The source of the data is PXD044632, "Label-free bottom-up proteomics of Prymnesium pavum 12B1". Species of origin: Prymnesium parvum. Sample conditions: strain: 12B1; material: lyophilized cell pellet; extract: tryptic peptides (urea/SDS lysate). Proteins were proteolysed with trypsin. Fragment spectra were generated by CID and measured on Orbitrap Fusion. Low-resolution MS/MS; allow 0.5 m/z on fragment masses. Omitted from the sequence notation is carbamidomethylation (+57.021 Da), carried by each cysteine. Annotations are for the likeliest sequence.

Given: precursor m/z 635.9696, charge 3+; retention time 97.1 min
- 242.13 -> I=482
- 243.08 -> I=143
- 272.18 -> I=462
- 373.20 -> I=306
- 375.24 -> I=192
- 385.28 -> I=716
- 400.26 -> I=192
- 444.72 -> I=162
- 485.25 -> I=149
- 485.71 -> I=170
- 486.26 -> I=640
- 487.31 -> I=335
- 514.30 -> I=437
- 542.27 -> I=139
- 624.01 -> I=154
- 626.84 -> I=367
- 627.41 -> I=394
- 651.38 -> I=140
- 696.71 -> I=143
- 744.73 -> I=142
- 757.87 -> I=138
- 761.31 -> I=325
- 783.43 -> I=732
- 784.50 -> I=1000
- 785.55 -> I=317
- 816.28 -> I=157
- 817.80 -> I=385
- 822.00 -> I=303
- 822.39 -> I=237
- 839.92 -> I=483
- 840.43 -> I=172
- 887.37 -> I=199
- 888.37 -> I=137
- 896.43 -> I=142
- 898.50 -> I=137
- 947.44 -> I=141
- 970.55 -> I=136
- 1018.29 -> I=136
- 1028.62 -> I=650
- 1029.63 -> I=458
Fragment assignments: {"y2 +PR": 272.18, "y3 +L": 385.28, "y4 +E": 514.30, "y5 +L": 627.41, "y7^2 +TC": 444.72, "b5": 400.26, "b9": 816.28, "b10 +M": 947.44, "b14^2": 696.71, "b15^2 +E": 761.31, "b16^2 +L": 817.80}
What it could be:
- SAGALTADEMATCLELPR	0.90
Chemical formula: C78H132N22O29S2
Theoretical neutral mass: 1904.8972 Da
Precursor mass error: -5.4 ppm
Matched intensity: 29%
Cleavages seen: 8 of 17
Protein: SEC63 domain-containing protein (AB1Y20_009660, A0AB34K2R6)
Organism: Prymnesium parvum
Order not fixed by the main ion series: S1-L5, T6-E9, T12-C13, P17-R18